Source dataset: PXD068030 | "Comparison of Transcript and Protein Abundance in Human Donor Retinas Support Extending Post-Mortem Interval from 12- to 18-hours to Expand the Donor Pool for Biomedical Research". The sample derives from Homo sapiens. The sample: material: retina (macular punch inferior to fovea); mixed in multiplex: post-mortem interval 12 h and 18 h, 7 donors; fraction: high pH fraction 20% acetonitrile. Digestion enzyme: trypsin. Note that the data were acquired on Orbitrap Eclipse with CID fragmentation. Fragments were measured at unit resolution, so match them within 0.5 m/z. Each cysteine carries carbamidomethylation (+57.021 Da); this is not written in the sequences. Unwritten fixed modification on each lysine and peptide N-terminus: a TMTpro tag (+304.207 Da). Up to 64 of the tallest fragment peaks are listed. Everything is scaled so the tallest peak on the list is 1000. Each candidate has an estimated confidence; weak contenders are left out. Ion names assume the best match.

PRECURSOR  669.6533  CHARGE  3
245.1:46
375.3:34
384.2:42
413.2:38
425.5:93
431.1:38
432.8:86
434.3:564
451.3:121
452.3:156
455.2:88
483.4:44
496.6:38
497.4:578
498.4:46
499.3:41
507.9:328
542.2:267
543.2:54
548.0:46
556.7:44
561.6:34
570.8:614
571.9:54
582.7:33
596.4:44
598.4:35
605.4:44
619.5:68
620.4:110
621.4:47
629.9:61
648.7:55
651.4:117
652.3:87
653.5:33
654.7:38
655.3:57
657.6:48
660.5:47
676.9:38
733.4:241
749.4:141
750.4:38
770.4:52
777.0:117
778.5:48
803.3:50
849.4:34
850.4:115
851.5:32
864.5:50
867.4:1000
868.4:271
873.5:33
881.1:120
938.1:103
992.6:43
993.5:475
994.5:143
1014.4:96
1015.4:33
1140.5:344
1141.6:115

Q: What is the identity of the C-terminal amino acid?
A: Asparagine, N.

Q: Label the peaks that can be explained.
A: 384.2 y3; 455.2 y4; 542.2 y5; 655.3 y6; 770.4 y7; 867.4 y8; 434.3 y8^2+; 1014.4 y9; 507.9 y9^2+; 629.9 y11^2+; 778.5 y14^2+; 452.3 b1; 620.4 b3; 749.4 b4; 864.5 b5; 432.8 b5^2+; 993.5 b6; 497.4 b6^2+; 1140.5 b7; 570.8 b7^2+; 619.5 b8^2+; 676.9 b9^2+; 733.4 b10^2+; 777.0 b11^2+; 881.1 b13^2+; 938.1 b14^2+; 849.4 y8-H2O; 850.4 y8-NH3; 543.2 y5 13C; 621.4 b3 13C; 750.4 b4 13C; 851.5 y8-NH3 13C; 868.4 y8 13C; 994.5 b6 13C; 1015.4 y9 13C; 1141.6 b7 13C

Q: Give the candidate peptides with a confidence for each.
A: FPAEDEFPDLSAHNN (99%)

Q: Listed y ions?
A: y3, y4, y5, y6, y7, y8, y9, y11 and y14.

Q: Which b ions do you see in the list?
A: b1, b3, b4, b5, b6, b7, b8, b9, b10, b11, b13 and b14.

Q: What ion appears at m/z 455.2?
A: The annotation at m/z 455.2 is y4, which stands for the last 4 residues (AHNN), charge 1+.